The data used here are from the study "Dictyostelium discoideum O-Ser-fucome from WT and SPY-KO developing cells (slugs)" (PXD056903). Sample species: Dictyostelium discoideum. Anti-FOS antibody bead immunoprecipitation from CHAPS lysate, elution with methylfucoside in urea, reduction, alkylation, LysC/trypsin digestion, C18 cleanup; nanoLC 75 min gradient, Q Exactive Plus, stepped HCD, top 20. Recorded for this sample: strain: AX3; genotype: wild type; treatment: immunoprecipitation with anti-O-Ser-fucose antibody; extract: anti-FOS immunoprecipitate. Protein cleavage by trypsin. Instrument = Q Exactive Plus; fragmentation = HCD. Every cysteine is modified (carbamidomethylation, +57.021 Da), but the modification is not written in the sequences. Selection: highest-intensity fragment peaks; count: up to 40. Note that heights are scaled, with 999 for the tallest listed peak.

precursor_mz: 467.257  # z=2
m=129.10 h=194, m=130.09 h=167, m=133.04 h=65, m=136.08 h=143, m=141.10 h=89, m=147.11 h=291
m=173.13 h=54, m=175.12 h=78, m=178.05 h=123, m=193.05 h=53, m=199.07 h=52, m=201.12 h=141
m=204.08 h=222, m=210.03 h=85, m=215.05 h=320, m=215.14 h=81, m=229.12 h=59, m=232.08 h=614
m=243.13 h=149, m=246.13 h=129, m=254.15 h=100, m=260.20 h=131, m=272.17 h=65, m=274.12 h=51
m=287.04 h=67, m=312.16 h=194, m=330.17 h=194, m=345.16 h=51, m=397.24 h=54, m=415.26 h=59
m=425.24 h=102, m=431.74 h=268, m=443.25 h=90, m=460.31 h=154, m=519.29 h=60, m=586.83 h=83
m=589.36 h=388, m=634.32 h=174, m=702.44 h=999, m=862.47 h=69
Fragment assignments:
129.10 → y1-H2O
130.09 → y1-NH3
133.04 → imm(C(cam))
147.11 → y1
173.13 → int SL-CO
201.12 → int SL
204.08 → a2
215.14 → int LE-CO
232.08 → b2
243.13 → int LE
246.13 → int CL-CO
260.20 → y2
274.12 → int CL
312.16 → int LES-H2O
330.17 → int LES
345.16 → b3
431.74 → y7^2+
443.25 → int LESL
460.31 → y4
589.36 → y5
702.44 → y6
862.47 → y7
Likeliest peptide: ACLESLIK (99%)
Mods: only the fixed ones
Elemental formula: C40H72N10O13S
Monoisotopic mass: 932.5001 Da
Bond coverage: 6 of 7
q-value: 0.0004
Source protein: Uridine phosphorylase (udpB, Q54UM3)
Position in protein: 278-285
Species: Dictyostelium discoideum
Neutral mass: 932.499 Da
Residues the ladder does not order: S5-L6